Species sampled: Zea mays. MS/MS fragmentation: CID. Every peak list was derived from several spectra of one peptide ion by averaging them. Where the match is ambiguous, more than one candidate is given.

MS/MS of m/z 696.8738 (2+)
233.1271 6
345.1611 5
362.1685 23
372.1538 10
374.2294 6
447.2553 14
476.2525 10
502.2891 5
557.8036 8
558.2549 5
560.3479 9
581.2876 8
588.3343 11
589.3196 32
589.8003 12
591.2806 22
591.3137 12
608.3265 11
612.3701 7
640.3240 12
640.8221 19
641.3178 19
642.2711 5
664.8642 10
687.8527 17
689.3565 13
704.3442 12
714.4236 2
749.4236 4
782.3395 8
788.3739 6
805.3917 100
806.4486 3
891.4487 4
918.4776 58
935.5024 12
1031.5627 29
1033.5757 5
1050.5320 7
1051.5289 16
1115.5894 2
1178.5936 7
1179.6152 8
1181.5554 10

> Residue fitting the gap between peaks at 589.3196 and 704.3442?
Here the gap is 115.0246, a match for aspartate (D) with its residue mass of 115.0269.

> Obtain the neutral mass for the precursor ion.
It comes to 1391.733 Da, via (m/z − 1.00728) × 2.

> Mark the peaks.
362.1685,b3
374.2294,y3
502.2891,y4
557.8036,y10-CH4SO++
560.3479,a5
581.2876,y10-NH3++
588.3343,b5
589.3196,y5
589.8003,y10++
608.3265,y11-CH4SO++
640.3240,y11++
664.8642,p-CH4SO++
687.8527,p-H2O++
704.3442,y6
788.3739,y7-NH3
805.3917,y7
891.4487,b8
918.4776,y8
1031.5627,y9
1178.5936,y10
1179.6152,y10 iso1

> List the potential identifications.
LTM[Oxidation]LLTDSQNIK (very high, 99%)

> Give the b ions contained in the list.
b3, b5 and b8.

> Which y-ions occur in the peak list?
y3, y4, y5, y6, y7, y8, y9, y10 and y11.